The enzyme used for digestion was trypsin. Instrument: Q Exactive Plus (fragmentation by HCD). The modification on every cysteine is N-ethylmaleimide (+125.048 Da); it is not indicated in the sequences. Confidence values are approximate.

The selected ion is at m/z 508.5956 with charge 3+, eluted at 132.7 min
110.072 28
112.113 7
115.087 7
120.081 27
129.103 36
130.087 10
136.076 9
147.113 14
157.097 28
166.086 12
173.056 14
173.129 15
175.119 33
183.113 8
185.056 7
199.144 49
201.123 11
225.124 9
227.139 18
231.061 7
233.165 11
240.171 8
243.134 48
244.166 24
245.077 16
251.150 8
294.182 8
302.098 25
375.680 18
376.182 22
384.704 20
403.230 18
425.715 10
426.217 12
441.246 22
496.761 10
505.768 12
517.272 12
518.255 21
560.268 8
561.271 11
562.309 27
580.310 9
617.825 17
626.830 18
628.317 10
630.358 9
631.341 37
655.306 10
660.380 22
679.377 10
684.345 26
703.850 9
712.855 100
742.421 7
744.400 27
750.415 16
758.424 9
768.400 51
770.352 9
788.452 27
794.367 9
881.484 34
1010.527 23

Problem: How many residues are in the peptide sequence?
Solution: It contains 13 residues.

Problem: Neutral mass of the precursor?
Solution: It is 1522.765 Da, since (m/z − 1.00728) × 3 gives that value.

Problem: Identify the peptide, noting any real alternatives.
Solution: VGDELELHIDVER 0.99

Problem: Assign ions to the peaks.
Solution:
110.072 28 immonium H
112.113 7 n/a
115.087 7 n/a
120.081 27 n/a
129.103 36 a2
130.087 10 n/a
136.076 9 n/a
147.113 14 n/a
157.097 28 b2
166.086 12 n/a
173.056 14 GD internal
173.129 15 n/a
175.119 33 y1
183.113 8 n/a
185.056 7 n/a
199.144 49 n/a
201.123 11 n/a
225.124 9 EL-H2O internal
227.139 18 n/a
231.061 7 n/a
233.165 11 n/a
240.171 8 n/a
243.134 48 EL internal
244.166 24 n/a
245.077 16 DE internal
251.150 8 LH internal
294.182 8 n/a
302.098 25 GDE internal
375.680 18 n/a
376.182 22 n/a
384.704 20 y6++
403.230 18 y3
425.715 10 n/a
426.217 12 n/a
441.246 22 y7++
496.761 10 y8-H2O++
505.768 12 y8++
517.272 12 n/a
518.255 21 y4
560.268 8 n/a
561.271 11 n/a
562.309 27 y9++
580.310 9 n/a
617.825 17 y10-H2O++
626.830 18 y10++
628.317 10 n/a
630.358 9 n/a
631.341 37 y5
655.306 10 n/a
660.380 22 n/a
679.377 10 n/a
684.345 26 y11++
703.850 9 y12-H2O++
712.855 100 y12++
742.421 7 n/a
744.400 27 n/a
750.415 16 n/a
758.424 9 n/a
768.400 51 y6
770.352 9 n/a
788.452 27 n/a
794.367 9 n/a
881.484 34 y7
1010.527 23 y8

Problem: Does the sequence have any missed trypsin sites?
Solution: None were missed.

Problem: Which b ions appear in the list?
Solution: b2.